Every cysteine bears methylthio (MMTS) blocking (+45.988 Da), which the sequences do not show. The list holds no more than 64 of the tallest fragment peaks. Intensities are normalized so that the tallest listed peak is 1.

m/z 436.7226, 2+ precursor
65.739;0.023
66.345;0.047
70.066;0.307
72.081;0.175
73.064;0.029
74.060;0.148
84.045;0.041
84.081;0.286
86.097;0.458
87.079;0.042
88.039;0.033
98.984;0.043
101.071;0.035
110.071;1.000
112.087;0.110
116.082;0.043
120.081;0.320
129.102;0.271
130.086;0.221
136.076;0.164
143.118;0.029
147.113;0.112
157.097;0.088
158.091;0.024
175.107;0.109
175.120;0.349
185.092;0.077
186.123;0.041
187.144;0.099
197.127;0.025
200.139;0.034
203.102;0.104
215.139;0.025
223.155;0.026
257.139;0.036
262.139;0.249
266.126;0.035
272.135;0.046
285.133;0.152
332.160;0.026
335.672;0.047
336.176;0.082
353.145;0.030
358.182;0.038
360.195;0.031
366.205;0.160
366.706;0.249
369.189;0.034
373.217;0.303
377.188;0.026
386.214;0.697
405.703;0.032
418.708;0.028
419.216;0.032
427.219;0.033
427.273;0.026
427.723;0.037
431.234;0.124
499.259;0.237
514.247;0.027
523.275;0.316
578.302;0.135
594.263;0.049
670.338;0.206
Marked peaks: 175.120 y1; 386.214 y3; 523.275 y4; 262.139 y4++; 670.338 y5; 335.672 y5++; 203.102 b2; 158.091 y1-NH3; 272.135 y2-NH3; 369.189 y3-NH3; 377.188 y6-H2O++; 185.092 b2-H2O; 332.160 b3-H2O; 74.060 a1; 175.107 a2; 257.139 int FH-CO; 285.133 int FH; 70.066 Imm-P; 110.071 Imm-H; 112.087 Imm-R-NH3; 120.081 Imm-F
Top candidate: TTFHPNR (prob. 85%)
Mods: none; Formula: C38H57N13O11; Monoisotopic mass: 871.4300 Da; Precursor error: +0.7 ppm; Intensity explained: 52%; Backbone bonds with an ion: 4 of 6; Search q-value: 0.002; Organism: Saccharomyces cerevisiae; Order not fixed by the main ion series: P5-N6

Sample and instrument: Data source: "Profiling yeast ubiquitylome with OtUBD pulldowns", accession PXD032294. Source species: Saccharomyces cerevisiae. The sample: material: whole cell lysate, affinity pulldown eluate; medium: YPD; time: mid-exponential phase. Peptides were produced with trypsin as the protease. Instrument for these spectra: Q Exactive.